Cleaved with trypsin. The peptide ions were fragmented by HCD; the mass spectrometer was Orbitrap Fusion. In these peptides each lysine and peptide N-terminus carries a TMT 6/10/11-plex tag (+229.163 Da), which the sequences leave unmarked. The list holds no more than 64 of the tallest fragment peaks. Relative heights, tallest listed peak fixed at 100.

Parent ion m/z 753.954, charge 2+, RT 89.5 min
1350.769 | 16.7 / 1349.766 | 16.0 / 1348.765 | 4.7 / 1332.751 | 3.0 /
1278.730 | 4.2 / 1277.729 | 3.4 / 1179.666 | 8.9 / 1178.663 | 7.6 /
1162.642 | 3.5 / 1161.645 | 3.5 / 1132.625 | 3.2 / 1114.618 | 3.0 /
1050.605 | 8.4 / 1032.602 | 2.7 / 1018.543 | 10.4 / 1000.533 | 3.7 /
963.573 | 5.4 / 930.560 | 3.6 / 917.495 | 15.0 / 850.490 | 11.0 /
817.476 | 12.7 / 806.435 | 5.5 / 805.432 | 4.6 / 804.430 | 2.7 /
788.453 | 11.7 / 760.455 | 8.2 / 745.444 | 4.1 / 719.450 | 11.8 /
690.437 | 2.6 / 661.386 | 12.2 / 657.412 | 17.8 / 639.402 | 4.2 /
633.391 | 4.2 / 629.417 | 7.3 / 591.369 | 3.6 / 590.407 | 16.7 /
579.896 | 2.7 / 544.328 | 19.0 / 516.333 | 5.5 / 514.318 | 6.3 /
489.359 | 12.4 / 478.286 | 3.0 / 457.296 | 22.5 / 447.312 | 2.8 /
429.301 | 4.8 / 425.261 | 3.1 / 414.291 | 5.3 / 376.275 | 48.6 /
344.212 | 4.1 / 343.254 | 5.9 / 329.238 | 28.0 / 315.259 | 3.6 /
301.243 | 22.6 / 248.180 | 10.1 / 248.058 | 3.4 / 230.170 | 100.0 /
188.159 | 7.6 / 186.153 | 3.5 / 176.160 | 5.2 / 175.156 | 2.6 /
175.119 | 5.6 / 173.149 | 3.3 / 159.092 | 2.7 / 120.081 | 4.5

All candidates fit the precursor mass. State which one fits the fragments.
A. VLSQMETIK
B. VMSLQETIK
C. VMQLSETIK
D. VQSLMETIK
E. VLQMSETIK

D
Tally of matched b and y ions: 11 for A, 9 for B, 9 for C, 15 for D and 9 for E.

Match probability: 99%
Fragment ions:
376.275  y(1)
489.359  y(2)
590.407  y(3)
719.450  y(4)
850.490  y(5)
963.573  y(6)
1050.605  y(7)
1178.663  y(8)
329.238  b(1)
457.296  b(2)
544.328  b(3)
657.412  b(4)
788.453  b(5)
917.495  b(6)
1018.543  b(7)
1032.602  y(7)-H2O
1161.645  y(8)-NH3
639.402  b(4)-H2O
1000.533  b(7)-H2O
301.243  a(1)
429.301  a(2)
516.333  a(3)
629.417  a(4)
760.455  a(5)
745.444  p-NH3++
230.170  tag ion
1162.642  y(8)-NH3 13C
1179.666  y(8) 13C